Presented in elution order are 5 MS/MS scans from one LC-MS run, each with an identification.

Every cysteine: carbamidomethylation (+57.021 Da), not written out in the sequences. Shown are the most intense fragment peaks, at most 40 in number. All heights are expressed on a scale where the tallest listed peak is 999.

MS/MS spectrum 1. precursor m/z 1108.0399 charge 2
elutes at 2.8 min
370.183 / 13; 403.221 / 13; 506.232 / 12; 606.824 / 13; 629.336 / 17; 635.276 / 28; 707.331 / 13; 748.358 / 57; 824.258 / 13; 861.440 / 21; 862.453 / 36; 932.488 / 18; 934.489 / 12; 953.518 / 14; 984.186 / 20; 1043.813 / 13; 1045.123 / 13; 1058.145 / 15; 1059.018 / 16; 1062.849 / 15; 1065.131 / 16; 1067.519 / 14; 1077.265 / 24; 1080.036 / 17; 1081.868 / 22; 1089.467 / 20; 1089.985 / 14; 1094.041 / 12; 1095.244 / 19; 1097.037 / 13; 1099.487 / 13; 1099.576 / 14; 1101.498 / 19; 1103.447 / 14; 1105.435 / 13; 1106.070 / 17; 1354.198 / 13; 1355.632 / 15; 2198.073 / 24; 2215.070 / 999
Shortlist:
#1 [Gln->pyro-Glu]-QSHGLELIASENFVSENVMK: highly likely
Elemental formula: C96H151N25O33S; Matched intensity: 69%
Annotation: 506.232 is b5; 635.276 is b6; 707.331 is y6; 748.358 is b7; 861.440 is b8; 932.488 is b9; 1067.519 is y9; 2215.070 is precursor

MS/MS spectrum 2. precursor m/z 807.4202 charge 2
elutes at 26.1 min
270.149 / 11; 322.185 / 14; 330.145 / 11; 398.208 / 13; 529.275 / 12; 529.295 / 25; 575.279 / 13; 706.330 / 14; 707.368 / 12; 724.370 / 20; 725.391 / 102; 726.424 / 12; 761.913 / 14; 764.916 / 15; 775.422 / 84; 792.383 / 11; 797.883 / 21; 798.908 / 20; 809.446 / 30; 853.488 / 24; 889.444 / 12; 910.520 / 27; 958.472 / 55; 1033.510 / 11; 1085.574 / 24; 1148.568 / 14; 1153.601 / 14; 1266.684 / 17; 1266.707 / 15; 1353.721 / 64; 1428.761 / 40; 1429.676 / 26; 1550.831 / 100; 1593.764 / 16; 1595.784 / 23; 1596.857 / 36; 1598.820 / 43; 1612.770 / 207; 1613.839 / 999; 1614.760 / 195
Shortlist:
#1 M[Oxidation]ISLNEGKPVQEPR: highly likely
Elemental formula: C68H116N20O23S; Matched intensity: 59%
Annotation: 330.145 is b3-18; 529.275 is y4; 575.279 is b5; 725.391 is y6; 775.422 is precursor-64(2+); 798.908 is precursor-17(2+); 853.488 is y7; 889.444 is b8; 910.520 is y8; 1085.574 is b10; 1153.601 is y10; 1266.684 is y11; 1353.721 is y12; 1613.839 is precursor

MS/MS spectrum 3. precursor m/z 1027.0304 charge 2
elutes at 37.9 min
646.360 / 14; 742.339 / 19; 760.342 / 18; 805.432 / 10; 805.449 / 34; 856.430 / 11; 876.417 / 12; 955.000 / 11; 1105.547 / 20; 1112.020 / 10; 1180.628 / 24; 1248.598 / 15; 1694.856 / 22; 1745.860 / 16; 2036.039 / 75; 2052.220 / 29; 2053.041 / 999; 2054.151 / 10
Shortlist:
#1 SGITENGTIIFDTTDNKVK: highly likely
Elemental formula: C88H145N23O33; Matched intensity: 85%
Annotation: 742.339 is b8-18; 760.342 is b8; 805.449 is y7; 955.000 is y17(2+); 1180.628 is y10; 1248.598 is b12; 1694.856 is y15; 2053.041 is precursor

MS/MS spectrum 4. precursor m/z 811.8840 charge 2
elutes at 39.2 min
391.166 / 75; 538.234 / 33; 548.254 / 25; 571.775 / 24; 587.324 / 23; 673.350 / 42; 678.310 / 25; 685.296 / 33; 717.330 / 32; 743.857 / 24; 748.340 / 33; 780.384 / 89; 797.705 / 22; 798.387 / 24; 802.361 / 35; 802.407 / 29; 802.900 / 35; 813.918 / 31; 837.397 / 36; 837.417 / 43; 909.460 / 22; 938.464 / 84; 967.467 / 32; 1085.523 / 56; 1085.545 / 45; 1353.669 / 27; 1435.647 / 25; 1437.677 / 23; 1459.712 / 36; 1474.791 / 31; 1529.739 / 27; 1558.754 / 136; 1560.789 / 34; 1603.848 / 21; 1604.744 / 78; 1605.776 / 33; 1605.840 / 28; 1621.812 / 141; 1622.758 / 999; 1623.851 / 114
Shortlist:
#1 M[Oxidation]KDFFTYAEIGER: highly likely
Elemental formula: C73H107N17O23S; Matched intensity: 49%
Annotation: 391.166 is b3; 538.234 is b4; 685.296 is b5; 837.417 is y7; 938.464 is y8; 1085.523 is y9; 1622.758 is precursor

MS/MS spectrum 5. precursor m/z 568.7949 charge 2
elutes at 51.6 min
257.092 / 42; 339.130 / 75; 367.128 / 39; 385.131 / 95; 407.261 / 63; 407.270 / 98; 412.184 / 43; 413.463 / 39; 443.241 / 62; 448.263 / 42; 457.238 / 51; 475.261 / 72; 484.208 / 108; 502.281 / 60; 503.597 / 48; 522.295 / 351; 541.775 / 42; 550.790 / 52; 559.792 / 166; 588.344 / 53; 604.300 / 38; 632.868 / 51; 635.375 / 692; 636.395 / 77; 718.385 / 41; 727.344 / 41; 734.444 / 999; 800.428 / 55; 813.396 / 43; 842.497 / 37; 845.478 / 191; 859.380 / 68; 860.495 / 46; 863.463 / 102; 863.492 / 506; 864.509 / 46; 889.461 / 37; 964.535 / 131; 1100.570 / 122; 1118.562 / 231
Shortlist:
#1 DGTEVLDFLK: almost certain
Elemental formula: C51H81N11O18; Matched intensity: 67%
Annotation: 385.131 is b4-18; 407.261 is y3; 484.208 is b5-18; 502.281 is y9-18(2+); 522.295 is y4; 559.792 is precursor-18(2+); 635.375 is y5; 734.444 is y6; 845.478 is y7-18; 859.380 is b8-18; 863.492 is y7; 964.535 is y8

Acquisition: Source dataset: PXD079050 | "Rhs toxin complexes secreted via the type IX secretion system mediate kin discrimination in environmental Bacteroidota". Species of origin: Chryseobacterium nematophagum. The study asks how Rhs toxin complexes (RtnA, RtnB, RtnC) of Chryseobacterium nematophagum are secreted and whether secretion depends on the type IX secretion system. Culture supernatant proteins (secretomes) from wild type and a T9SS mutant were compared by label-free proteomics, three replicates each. Sample details: material: culture supernatant (secreted proteins); time: overnight culture; extract: TCA precipitation. enzyme=trypsin. MS used: timsTOF HT.